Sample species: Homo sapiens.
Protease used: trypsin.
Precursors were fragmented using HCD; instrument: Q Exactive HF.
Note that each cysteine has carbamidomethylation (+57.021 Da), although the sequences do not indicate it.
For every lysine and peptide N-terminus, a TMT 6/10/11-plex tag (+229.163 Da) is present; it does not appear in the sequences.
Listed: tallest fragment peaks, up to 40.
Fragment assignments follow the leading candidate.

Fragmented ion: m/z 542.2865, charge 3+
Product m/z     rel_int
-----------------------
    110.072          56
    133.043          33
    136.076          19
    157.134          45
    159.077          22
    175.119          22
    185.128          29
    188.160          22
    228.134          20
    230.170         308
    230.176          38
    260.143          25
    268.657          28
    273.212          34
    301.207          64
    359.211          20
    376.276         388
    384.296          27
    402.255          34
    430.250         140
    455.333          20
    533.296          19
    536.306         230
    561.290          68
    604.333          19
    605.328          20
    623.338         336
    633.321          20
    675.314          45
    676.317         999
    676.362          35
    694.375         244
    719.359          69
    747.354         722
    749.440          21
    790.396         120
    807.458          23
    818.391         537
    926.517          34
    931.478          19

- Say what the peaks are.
  376.276 y1 +K
536.306 y2 +C
268.657 y2²⁺
623.338 y3 +S
694.375 y4 +A
807.458 y5 +I
301.207 b1 +A
430.250 b2 +E
561.290 b3 +M
676.317 b4 +D
747.354 b5 +A
818.391 b6 +A
931.478 b7 +I
260.143 y2-NH3²⁺
605.328 y3-H2O
676.362 y4-H2O
273.212 a1
402.255 a2
533.296 a3
719.359 a5
790.396 a6
157.134 AI-CO internal
159.077 AS internal
185.128 AI internal
133.043 imm(C(cam))
230.170 tag ion

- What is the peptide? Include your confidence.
  - AEMDAAIASCK | secure, 99%

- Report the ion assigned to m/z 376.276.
  Peak m/z 376.276 -> y1: the last residue (K), charge 1+.